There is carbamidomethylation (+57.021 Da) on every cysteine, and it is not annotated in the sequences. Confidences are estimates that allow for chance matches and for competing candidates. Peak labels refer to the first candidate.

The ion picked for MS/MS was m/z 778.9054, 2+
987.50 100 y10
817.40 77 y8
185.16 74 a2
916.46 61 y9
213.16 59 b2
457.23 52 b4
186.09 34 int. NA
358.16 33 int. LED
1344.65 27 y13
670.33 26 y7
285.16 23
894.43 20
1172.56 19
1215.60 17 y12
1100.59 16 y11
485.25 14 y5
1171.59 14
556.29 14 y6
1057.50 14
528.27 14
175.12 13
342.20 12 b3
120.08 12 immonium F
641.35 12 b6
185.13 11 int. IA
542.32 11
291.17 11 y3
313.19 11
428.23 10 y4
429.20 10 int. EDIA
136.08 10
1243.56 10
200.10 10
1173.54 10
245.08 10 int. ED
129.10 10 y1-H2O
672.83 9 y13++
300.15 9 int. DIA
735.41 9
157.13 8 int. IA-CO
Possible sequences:
* VLEDIAVFNAGHGSK | 99%
Chemical formula: C69H109N19O22; Calculated mass: 1555.7995 Da; Species: Nematostella vectensis; Residues whose order the peaks leave open: V1-L2, G13-K15

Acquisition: Species: Nematostella vectensis. Proteins were subjected to digestion with trypsin. Recorded with HCD fragmentation (instrument: Q Exactive).